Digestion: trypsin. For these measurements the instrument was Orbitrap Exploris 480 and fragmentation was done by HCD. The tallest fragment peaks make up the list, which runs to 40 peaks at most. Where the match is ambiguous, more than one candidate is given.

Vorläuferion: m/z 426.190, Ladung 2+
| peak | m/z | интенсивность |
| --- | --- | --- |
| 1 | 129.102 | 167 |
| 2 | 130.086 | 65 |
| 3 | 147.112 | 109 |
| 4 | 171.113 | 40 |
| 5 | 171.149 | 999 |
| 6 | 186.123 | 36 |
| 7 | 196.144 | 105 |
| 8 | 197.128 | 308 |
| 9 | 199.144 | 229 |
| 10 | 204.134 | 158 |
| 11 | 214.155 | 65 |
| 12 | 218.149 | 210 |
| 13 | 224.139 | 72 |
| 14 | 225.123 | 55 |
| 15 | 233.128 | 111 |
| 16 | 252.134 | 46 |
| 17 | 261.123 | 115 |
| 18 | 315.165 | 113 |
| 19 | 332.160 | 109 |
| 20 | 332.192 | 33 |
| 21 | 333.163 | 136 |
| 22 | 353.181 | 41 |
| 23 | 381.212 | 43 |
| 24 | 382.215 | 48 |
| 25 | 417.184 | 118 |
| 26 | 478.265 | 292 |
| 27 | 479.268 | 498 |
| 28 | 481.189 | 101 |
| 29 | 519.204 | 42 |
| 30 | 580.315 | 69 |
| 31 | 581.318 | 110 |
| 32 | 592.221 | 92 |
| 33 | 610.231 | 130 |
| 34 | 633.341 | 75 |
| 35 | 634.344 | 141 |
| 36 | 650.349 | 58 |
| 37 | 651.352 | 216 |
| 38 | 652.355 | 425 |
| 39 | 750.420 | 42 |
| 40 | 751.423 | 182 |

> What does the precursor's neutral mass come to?
850.365 Da, the result of (m/z minus 1.00728) times 2.

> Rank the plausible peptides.
QLEC[+45.9877]QGK
Assignment confidence: almost certain, 99%

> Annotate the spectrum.
- 147.112: y1
- 204.134: y2
- 332.192: y3
- 481.189: y4
- 610.231: y5
- 129.102: y1-H2O
- 130.086: y1-NH3
- 186.123: y2-H2O
- 315.165: y3-NH3
- 592.221: y5-H2O
- 224.139: b2-H2O
- 225.123: b2-NH3
- 353.181: b3-H2O
- 214.155: a2
- 417.184: prec-H2O++

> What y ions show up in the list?
y1, y2, y3, y4 and y5.